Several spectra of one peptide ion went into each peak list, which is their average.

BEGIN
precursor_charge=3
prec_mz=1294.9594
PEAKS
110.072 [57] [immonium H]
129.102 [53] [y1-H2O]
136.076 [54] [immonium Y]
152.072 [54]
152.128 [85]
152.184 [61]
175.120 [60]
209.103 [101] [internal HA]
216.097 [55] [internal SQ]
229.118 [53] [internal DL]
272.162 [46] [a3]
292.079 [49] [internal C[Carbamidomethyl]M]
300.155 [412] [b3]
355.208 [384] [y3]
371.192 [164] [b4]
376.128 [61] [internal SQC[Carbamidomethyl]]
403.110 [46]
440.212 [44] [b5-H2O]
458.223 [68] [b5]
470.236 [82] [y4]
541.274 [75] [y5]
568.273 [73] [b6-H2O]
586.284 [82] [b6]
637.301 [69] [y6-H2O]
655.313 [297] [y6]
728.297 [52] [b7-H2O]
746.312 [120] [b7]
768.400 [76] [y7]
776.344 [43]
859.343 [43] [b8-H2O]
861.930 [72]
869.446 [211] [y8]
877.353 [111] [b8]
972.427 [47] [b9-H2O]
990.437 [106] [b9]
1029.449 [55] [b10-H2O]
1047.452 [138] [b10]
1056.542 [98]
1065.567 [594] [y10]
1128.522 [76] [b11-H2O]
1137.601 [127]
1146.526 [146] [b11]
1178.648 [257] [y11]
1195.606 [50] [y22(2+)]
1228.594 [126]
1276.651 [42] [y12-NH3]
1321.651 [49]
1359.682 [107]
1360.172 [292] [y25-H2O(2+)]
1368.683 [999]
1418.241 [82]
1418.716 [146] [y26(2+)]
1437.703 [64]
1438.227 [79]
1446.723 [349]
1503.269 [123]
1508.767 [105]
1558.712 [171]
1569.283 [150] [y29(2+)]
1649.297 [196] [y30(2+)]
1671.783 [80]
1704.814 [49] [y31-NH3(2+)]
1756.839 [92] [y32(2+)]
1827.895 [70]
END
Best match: ADLASQC[Carbamidomethyl]MLGVPSYDRPLVQGDTN[Deamidated]DLPVTINADHAK
Conf.: strong, 95%
PTMs: carbamidomethylation on C7 and deamidation on N24
Molecular formula: C165H264N46O58S2
Bond coverage: 18 of 35
From protein: LPS-assembly protein LptD (lptD, P31554)
Residues whose order the peaks leave open: A1-L3, P12-Y14, D15-D25, P27-V28, H34-K36

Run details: The sample under study is from Escherichia coli. Fragmentation technique: HCD.